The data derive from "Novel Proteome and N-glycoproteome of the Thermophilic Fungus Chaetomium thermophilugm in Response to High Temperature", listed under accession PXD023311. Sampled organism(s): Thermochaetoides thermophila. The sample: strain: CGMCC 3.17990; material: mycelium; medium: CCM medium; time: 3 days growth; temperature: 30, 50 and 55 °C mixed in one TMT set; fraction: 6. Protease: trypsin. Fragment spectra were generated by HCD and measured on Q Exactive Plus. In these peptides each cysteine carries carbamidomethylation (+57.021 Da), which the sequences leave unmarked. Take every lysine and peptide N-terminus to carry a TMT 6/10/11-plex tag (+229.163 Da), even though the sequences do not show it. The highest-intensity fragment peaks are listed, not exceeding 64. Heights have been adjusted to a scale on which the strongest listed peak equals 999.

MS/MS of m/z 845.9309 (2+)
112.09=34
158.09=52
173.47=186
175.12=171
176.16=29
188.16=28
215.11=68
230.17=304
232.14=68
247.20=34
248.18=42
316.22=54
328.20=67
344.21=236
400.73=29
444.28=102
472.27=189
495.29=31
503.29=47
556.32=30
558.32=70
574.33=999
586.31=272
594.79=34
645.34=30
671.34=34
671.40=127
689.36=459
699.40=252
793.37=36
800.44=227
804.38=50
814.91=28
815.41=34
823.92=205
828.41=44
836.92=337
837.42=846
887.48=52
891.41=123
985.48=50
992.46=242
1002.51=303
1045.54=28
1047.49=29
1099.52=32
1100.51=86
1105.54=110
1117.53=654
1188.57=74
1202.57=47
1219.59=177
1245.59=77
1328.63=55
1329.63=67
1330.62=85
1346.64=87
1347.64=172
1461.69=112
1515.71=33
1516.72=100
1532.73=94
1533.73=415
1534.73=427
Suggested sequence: NQNLTSDDAGTLGR
Confidence: 0.99
Precursor mass error: -0.7 ppm
Backbone bonds with an ion: 13 of 13
From protein: LRR-containing protein second PH domain-containing protein (CTHT_0022870, G0S4H7)
Protein positions: 1058-1071
Residues whose order the peaks leave open: none
Matched peaks: 175.12: y1, 232.14: y2, 503.29: y5, 574.33: y6, 689.36: y7, 804.38: y8, 891.41: y9, 992.46: y10, 1105.54: y11, 1219.59: y12, 1347.64: y13, 344.21: b1, 472.27: b2, 586.31: b3, 699.40: b4, 800.44: b5, 887.48: b6, 1002.51: b7, 1117.53: b8, 1188.57: b9, 1245.59: b10, 1346.64: b11, 158.09: y1-NH3, 215.11: y2-NH3, 328.20: y3-NH3, 556.32: y6-H2O, 671.34: y7-H2O, 1202.57: y12-NH3, 1330.62: y13-NH3, 985.48: b7-NH3, 1099.52: b8-H2O, 1100.51: b8-NH3, 1328.63: b11-H2O, 316.22: a1, 444.28: a2, 558.32: a3, 671.40: a4, 836.92: prec-H2O++, 837.42: prec-NH3++, 112.09: immonium R-NH3, 230.17: tag ion, 1329.63: b11-H2O M+1